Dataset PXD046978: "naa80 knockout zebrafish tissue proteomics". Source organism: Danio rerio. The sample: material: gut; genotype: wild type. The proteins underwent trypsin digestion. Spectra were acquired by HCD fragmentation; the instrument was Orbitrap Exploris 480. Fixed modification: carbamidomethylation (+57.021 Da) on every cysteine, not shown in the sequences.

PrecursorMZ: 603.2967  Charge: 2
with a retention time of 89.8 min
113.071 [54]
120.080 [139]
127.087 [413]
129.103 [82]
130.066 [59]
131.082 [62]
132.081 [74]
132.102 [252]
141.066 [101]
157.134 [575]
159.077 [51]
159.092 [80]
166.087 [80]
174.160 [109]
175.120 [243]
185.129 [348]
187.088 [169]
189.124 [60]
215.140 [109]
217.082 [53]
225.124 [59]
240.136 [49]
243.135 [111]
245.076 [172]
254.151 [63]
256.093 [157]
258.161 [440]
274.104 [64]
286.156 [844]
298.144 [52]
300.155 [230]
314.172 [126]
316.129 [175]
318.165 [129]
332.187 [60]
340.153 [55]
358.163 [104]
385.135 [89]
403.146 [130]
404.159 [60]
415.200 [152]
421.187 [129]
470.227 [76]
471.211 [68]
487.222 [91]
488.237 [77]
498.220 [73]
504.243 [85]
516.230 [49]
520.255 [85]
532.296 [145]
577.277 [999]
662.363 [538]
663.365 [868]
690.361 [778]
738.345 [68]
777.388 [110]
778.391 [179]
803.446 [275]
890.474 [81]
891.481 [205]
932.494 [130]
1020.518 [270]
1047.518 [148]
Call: GTDELLGVMDR 99%
Modifications: none
Molecular formula: C49H84N14O19S
Precursor error: +2.5 ppm
Explained intensity: 32%
Bonds covered: 8 of 10
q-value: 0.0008
Protein: 2-amino-3-ketobutyrate coenzyme A ligase, mitochondrial (gcat, Q6NWC4)
Position in protein: 284-294
Taxon: Danio rerio
Precursor neutral mass: 1204.579 Da
Order not fixed by the main ion series: G1-T2, M9-D10
Peak identities:
ion	m/z
y1+	175.120
y3+	421.187
y4+	520.255
y5+	577.277
y6+	690.361
y7+	803.446
y8+	932.494
y9+	1047.518
b2+	159.077
b3+	274.104
b4+	403.146
b5+	516.230
y3-NH3+	404.159
b2-H2O+	141.066
b3-H2O+	256.093
b4-H2O+	385.135
b5-H2O+	498.220
a2+	131.082
a5+	488.237
internal DEL-H2O	340.153
internal DEL	358.163
Likely also present: ALELDPNLYR (2+, m/z 602.32): b2+ 185.129, b3+ 314.172, y5+ 662.363, y6+ 777.388, y7+ 890.474